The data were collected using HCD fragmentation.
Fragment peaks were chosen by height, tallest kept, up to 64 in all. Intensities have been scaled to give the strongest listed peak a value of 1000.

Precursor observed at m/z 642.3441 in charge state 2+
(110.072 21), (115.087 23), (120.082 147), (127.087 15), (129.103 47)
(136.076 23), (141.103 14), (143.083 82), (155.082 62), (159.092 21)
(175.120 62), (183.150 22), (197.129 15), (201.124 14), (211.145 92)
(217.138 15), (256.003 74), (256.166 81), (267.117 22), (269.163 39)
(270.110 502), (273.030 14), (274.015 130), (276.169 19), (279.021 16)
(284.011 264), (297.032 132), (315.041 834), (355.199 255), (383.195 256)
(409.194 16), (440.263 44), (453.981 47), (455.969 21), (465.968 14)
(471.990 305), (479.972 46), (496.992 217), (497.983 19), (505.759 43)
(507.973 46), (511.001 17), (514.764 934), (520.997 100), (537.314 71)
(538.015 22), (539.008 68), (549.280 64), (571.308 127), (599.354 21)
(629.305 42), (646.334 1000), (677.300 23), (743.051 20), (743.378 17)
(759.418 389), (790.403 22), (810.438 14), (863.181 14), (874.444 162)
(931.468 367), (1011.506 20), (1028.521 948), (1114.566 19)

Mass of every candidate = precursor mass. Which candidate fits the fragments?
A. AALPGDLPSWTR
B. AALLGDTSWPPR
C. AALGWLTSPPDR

A (AALPGDLPSWTR). The b and y ion matches total 12 for A, 7 for B and 6 for C.

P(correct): 99%
Explained peaks: y1 +R = 175.120, y2 +T = 276.169, y4 +SW = 549.280, y5 +P = 646.334, y6 +L = 759.418, y7 +D = 874.444, y8 +G = 931.468, y9 +P = 1028.521, y9^2+ = 514.764, y10^2+ +L = 571.308, b2 +AA = 143.083, b3 +L = 256.166, y5-NH3 = 629.305, y9-H2O^2+ = 505.759, a2 = 115.087, internal PG-CO = 127.087, internal PG = 155.082, internal LP-CO = 183.150, internal LP = 211.145, internal PGD = 270.110, internal LPGD = 383.195, imm(W) = 159.092